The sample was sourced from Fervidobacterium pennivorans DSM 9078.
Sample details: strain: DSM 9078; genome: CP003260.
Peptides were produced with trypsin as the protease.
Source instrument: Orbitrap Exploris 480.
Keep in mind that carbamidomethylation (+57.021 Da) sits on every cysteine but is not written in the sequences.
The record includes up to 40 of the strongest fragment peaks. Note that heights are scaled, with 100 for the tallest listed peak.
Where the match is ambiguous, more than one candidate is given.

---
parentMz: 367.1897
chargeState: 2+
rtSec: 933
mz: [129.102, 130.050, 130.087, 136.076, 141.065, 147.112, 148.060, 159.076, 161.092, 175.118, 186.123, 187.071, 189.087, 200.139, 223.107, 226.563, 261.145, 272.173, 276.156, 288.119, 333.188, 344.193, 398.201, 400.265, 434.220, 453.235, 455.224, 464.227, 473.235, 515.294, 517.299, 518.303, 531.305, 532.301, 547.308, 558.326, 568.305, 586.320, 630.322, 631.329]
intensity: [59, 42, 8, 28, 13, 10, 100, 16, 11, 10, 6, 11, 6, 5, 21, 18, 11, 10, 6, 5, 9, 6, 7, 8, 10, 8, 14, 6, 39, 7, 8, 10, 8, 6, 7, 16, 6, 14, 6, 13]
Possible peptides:
#1 KGTGELE (95%)
Modifications: none | Chemical formula: C30H52N8O13 | Mass error: -0.7 ppm | Bond coverage: 4 of 6 | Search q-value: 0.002 | From protein: Probable transcriptional regulatory protein Ferpe_1384 (Ferpe_1384, H9UD65) | Protein positions: 72-78 | Species: Fervidobacterium pennivorans
Annotation:
  130.050 y1-18
  148.060 y1
  186.123 b2
  261.145 y2
  288.119 int(TGE)
  344.193 b4
  455.224 b5-18
  473.235 b5
  558.326 a6
  568.305 b6-18
  586.320 b6